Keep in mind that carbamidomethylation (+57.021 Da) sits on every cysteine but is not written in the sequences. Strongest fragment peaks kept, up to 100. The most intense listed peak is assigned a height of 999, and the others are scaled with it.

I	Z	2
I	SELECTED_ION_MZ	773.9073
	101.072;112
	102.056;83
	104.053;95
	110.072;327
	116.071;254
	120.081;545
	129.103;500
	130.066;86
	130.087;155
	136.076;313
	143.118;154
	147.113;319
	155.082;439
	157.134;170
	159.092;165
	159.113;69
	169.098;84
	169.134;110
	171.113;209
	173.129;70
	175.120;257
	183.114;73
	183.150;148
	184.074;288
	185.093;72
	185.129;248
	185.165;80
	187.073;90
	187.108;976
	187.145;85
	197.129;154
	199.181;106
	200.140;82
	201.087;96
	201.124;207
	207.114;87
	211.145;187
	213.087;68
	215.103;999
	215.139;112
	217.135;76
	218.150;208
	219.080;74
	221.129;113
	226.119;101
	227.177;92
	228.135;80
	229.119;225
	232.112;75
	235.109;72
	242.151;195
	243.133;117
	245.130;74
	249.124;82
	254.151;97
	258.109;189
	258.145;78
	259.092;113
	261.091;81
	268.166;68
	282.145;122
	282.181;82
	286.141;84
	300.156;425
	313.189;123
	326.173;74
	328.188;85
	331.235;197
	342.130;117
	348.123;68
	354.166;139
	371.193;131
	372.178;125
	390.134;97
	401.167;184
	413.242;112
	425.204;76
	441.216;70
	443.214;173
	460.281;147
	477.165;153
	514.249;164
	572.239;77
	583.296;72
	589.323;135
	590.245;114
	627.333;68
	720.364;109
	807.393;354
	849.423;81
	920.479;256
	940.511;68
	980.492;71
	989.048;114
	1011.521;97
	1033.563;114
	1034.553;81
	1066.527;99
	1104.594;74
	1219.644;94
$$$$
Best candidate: AE[+14.0157]IDALLSMEELAK - probable, 90%
PTMs: methylation on E2; Elemental formula: C67H115N15O24S; Calculated monoisotopic mass: 1545.7960 Da; Precursor error: +2.6 ppm; Share of listed intensity explained: 42%; Cleavages seen: 12 of 13; Protein's organism: Neurospora crassa; Measured neutral mass: 1545.800 Da; Order not fixed by the main ion series: A1-E2
Labelled peaks: b2+ (215.10) | a2+ (187.11) | y1-H2O+ (129.10) | internal IDA (300.16) | y7+ (807.39) | y1+ (147.11) | y8+ (920.48) | y2+ (218.15) | y2-NH3+ (201.12) | y3+ (331.24) | b4+ (443.21) | b5+ (514.25) | y1-NH3+ (130.09) | internal SMEE (477.17) | y4+ (460.28) | internal E[+14.0157]ID-H2O (354.17) | y5+ (589.32) | internal E[+14.0157]ID (372.18) | y9+ (1033.56) | internal IDAL (413.24) | y6+ (720.36) | internal MEE (390.13) | Imm-M (104.05) | b3+ (328.19) | Imm-E (102.06) | y2-H2O+ (200.14) | b4-H2O+ (425.20) | y10+ (1104.59) | internal SME (348.12) | b6+ (627.33)

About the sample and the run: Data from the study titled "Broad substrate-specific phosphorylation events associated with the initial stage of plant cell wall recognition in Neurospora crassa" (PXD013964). Taxon: Neurospora crassa. The sample: strain: FGSC 2489; genotype: wild type; medium: Vogel's salts, pre-grown on 2% sucrose; treatment: cellobiose; dose: 0.5%; time: 2 minute. Digestion enzyme: trypsin. Note that the instrument was Q Exactive.